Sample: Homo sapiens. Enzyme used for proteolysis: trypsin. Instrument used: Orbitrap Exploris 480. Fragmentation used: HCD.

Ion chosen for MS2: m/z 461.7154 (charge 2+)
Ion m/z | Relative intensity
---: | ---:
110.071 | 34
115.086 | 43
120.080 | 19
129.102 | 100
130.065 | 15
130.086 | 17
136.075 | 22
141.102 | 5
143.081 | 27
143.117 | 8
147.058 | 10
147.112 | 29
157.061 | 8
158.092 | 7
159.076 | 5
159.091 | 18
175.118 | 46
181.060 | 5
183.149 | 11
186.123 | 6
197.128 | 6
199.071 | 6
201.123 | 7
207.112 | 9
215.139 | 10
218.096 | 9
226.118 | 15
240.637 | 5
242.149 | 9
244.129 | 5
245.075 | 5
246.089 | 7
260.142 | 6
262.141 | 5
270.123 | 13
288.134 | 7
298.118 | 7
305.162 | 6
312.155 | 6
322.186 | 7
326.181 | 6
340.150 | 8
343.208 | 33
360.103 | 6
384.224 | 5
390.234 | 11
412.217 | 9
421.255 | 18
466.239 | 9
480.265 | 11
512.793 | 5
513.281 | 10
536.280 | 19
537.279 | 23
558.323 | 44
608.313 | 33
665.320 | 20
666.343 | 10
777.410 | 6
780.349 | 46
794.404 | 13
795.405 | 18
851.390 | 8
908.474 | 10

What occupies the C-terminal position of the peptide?
The residue is arginine (R).

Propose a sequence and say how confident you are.
AADEDVFR
Certainty: 99%

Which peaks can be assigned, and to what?
175.118 = y1, 780.349 = y6, 115.086 = a2, 143.081 = b2, 665.320 = y5, 536.280 = y4, 120.080 = immonium F, 421.255 = y3, 851.390 = y7, 322.186 = y2, 158.092 = y1-NH3, 360.103 = internal DED, 305.162 = y2-NH3

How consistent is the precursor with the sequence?
The theoretical m/z is 461.7169, which gives an error of -3.2 ppm.